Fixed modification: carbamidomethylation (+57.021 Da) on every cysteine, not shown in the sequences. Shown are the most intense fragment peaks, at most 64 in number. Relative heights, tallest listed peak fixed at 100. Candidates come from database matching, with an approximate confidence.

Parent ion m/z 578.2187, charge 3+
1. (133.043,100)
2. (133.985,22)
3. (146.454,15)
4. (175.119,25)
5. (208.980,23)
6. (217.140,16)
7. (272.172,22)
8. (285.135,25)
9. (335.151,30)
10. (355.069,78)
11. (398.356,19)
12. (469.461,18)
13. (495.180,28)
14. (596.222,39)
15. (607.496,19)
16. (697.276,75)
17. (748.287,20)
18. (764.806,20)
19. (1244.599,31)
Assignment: CSRPSCCQTTCCR, 0.99
PTMs: only the fixed ones | Molecular formula: C61H105N25O24S5 | Precursor error: -1.4 ppm | Explained intensity: 51% | Backbone bonds with an ion: 6 of 12 | Species: Homo sapiens
Annotated peaks:
- 133.04: a1
- 697.28: y5
- 596.22: y4
- 335.15: y2
- 495.18: y3
- 175.12: y1
- 748.29: b6

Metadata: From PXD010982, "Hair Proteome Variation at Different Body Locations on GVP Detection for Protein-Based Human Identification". The sample material stems from Homo sapiens. Digestion enzyme: trypsin. Instrument and fragmentation method: Q Exactive, HCD.